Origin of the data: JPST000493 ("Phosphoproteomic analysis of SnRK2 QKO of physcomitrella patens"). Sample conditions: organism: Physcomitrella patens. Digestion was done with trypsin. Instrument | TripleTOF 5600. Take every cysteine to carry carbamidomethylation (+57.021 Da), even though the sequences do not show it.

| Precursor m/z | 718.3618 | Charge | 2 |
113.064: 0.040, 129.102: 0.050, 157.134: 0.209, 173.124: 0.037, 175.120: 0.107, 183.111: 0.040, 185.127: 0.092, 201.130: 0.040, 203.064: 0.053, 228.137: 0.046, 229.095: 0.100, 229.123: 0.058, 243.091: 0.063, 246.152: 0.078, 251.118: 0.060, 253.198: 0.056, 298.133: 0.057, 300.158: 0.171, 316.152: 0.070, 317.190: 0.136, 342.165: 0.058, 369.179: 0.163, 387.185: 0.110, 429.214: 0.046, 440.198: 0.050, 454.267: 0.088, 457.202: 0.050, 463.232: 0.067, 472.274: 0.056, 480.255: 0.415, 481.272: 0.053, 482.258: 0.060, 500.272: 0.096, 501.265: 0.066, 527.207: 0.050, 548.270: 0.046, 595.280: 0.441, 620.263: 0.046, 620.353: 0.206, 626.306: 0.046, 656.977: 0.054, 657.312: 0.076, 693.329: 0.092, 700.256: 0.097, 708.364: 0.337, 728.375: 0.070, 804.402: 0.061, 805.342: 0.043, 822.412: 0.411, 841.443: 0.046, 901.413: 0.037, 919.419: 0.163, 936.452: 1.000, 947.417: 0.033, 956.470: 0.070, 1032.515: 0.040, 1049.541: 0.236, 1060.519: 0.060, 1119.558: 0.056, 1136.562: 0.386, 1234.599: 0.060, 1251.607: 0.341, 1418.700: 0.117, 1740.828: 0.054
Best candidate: ALDSLNNLDYAAR [0.99]
PTMs: none | Elemental formula: C61H98N18O22 | Precursor error: -0.9 ppm
Interpreted peaks:
113.064: 0.040 <n/a>, 129.102: 0.050 <n/a>, 157.134: 0.209 <a2>, 173.124: 0.037 <n/a>, 175.120: 0.107 <y1>, 183.111: 0.040 <n/a>, 185.127: 0.092 <b2>, 201.130: 0.040 <n/a>, 203.064: 0.053 <n/a>, 228.137: 0.046 <n/a>, 229.095: 0.100 <internal NN>, 229.123: 0.058 <n/a>, 243.091: 0.063 <n/a>, 246.152: 0.078 <y2>, 251.118: 0.060 <n/a>, 253.198: 0.056 <n/a>, 298.133: 0.057 <n/a>, 300.158: 0.171 <b3>, 316.152: 0.070 <internal LDS>, 317.190: 0.136 <y3>, 342.165: 0.058 <n/a>, 369.179: 0.163 <b4-H2O>, 387.185: 0.110 <b4>, 429.214: 0.046 <n/a>, 440.198: 0.050 <n/a>, 454.267: 0.088 <n/a>, 457.202: 0.050 <internal NNLD>, 463.232: 0.067 <y4-NH3>, 472.274: 0.056 <a5>, 480.255: 0.415 <y4>, 481.272: 0.053 <n/a>, 482.258: 0.060 <b5-H2O>, 500.272: 0.096 <b5>, 501.265: 0.066 <n/a>, 527.207: 0.050 <n/a>, 548.270: 0.046 <n/a>, 595.280: 0.441 <y5>, 620.263: 0.046 <n/a>, 620.353: 0.206 <n/a>, 626.306: 0.046 <y11++>, 656.977: 0.054 <n/a>, 657.312: 0.076 <n/a>, 693.329: 0.092 <n/a>, 700.256: 0.097 <n/a>, 708.364: 0.337 <y6>, 728.375: 0.070 <n/a>, 804.402: 0.061 <y7-H2O>, 805.342: 0.043 <n/a>, 822.412: 0.411 <y7>, 841.443: 0.046 <b8>, 901.413: 0.037 <n/a>, 919.419: 0.163 <y8-NH3>, 936.452: 1.000 <y8>, 947.417: 0.033 <n/a>, 956.470: 0.070 <b9>, 1032.515: 0.040 <y9-NH3>, 1049.541: 0.236 <y9>, 1060.519: 0.060 <n/a>, 1119.558: 0.056 <y10-NH3>, 1136.562: 0.386 <y10>, 1234.599: 0.060 <n/a>, 1251.607: 0.341 <y11>, 1418.700: 0.117 <n/a>, 1740.828: 0.054 <n/a>